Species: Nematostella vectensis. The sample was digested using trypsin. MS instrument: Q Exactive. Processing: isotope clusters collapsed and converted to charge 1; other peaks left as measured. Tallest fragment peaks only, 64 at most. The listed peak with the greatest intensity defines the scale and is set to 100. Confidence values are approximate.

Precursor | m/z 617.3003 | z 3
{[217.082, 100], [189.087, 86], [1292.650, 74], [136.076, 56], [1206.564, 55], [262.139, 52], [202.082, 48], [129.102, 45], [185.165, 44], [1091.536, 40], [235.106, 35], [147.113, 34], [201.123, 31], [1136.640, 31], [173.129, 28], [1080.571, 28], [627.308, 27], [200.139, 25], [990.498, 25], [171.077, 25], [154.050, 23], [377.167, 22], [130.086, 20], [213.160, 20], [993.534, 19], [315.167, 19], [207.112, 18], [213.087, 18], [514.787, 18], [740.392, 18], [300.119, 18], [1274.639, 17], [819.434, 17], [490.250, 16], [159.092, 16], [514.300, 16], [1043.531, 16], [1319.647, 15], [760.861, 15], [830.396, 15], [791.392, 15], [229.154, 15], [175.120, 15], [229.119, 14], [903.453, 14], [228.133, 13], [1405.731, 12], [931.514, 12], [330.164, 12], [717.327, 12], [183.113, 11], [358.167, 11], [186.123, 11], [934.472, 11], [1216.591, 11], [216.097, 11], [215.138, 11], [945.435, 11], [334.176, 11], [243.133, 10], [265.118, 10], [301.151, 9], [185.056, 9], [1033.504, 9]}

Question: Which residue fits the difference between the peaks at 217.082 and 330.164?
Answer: With a residue mass of 113.084, leucine or isoleucine (L/I) matches the gap of 113.082.

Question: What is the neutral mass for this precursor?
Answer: 1848.879 Da; that is (m/z − 1.00728) times 3.

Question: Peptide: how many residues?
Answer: Peptide length = 16 residues.

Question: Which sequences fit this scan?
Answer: SEISNLDTSYLHLN(+0.98)DK
ID confidence: very high

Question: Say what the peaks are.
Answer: 129.102 = y1-H2O, 130.086 = y1-NH3, 136.076 = Imm-Y, 147.113 = y1, 189.087 = y3++, 217.082 = b2, 262.139 = y2, 315.167 = internal ISN, 330.164 = b3, 377.167 = y3, 490.250 = y4, 627.308 = y5, 740.392 = y6, 760.861 = y13++, 903.453 = y7, 990.498 = y8, 1091.536 = y9, 1206.564 = y10, 1319.647 = y11

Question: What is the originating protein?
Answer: ZP domain-containing protein (NEMVEDRAFT_v1g245496, A7SIJ9), residues 59 to 74.

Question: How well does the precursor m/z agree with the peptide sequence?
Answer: m/z (calc) = 617.2987; error = +2.7 ppm.